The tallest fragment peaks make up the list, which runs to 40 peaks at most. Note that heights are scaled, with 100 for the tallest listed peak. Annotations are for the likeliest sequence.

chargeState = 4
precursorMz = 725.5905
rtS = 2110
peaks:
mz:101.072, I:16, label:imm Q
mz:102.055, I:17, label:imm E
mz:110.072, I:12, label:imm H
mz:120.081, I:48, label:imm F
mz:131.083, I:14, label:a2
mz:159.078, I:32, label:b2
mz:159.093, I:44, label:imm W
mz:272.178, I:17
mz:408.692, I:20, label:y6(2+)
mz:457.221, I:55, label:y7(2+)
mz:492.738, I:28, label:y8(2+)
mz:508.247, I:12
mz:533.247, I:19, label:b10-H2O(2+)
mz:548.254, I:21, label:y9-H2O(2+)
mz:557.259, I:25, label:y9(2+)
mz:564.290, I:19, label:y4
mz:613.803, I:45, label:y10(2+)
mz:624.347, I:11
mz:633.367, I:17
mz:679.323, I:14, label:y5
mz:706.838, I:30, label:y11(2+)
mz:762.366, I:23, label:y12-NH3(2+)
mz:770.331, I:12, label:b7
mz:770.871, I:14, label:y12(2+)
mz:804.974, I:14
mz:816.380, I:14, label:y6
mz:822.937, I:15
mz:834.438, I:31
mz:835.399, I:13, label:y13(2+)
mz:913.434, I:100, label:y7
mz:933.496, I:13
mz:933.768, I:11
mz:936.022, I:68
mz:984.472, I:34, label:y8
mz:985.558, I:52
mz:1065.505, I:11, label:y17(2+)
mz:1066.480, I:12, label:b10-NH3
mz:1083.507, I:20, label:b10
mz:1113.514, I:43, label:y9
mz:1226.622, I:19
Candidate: TGTNQMHLAEFEQWIEAPHDNFQR
Match confidence: 99%
Mods: none
Intensity explained: 73%
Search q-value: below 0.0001
Source protein: ABC-type transport auxiliary lipoprotein component domain-containing protein (C3Y92_05465, A0A4P6HZA6)
Position in protein: 76-99
Measured neutral mass: 2898.333 Da
Residues the ladder does not order: T1-G2, T3-H7, L8-E10, N21-R24

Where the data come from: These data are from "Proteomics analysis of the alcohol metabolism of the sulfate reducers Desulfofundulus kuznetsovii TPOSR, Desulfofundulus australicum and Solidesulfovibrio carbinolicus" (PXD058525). Conditions of this sample: material: cells; genotype: wild type; treatment: electron donor: ethanol; dose: 20 mM; medium: sulfate basal medium with cobalt and vitamin B12; time: mid-exponential phase. Proteins were digested with trypsin. Spectra from Orbitrap Exploris 480, fragmentation method HCD.